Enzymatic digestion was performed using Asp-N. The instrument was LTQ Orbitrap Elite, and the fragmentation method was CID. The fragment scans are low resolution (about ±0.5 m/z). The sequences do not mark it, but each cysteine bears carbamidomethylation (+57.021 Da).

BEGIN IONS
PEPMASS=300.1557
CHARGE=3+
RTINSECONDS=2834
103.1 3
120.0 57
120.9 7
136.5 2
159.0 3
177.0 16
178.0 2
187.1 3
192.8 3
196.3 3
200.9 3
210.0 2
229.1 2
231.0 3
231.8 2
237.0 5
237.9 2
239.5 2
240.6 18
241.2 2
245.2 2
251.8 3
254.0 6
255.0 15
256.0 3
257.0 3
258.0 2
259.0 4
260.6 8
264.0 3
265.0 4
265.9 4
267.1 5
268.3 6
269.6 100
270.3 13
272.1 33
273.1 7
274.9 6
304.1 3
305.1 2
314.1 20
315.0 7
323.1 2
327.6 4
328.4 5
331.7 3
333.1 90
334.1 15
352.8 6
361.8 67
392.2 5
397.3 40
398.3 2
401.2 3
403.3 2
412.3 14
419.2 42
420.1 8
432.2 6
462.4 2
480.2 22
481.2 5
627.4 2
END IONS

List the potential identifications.
DRFFRTG (almost certain, 99%)

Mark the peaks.
immonium F at 120.0; y2-H2O at 159.0; y2 at 177.0; y4^2 at 240.6; b2-NH3 at 255.0; b2 at 272.1; y5^2 at 314.1; y3 at 333.1; b5^2 at 361.8; y6^2 at 392.2; b3-H2O at 401.2; b6^2 at 412.3; b3 at 419.2; b3 13C at 420.1; y4 at 480.2; y4 13C at 481.2

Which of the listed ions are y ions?
y2, y3, y4, y5 and y6.

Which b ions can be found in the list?
b2, b3, b5 and b6.

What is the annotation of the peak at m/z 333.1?
m/z 333.1 = y3; the last 3 residues (RTG), charge 1+.